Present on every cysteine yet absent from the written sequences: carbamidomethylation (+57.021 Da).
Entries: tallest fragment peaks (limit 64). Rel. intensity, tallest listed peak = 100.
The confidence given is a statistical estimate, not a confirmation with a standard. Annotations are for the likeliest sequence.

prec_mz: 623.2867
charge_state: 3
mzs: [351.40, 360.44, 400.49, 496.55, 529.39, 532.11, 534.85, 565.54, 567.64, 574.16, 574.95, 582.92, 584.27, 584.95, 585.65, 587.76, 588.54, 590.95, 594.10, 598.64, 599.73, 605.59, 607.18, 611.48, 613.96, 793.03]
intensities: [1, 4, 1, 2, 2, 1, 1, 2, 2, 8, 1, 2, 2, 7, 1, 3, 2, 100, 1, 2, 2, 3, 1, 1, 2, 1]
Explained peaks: 360.44: y6++, 496.55: y13-H3PO4+++, 590.95: precursor-H3PO4+++
Top hit: APDHADYVIS[Phospho]PSFGRR 65% / APDHADYVISPS[Phospho]FGRR 20% / APDHADY[Phospho]VISPSFGRR 5%
Protein match: Probable alkaline/neutral invertase B (INVB, Q9SW48) | Location: 74-89 | Organism: Arabidopsis thaliana | Observed mass: 1866.838 Da

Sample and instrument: Sample from Arabidopsis thaliana. Recorded for this sample: material: guard cell protoplasts; extract: phosphopeptide enrichment (HAMMOC titania). Cleavage enzyme: trypsin. Measurements were performed with LTQ Orbitrap as the instrument. MS2 resolution: low (0.5 m/z tolerance).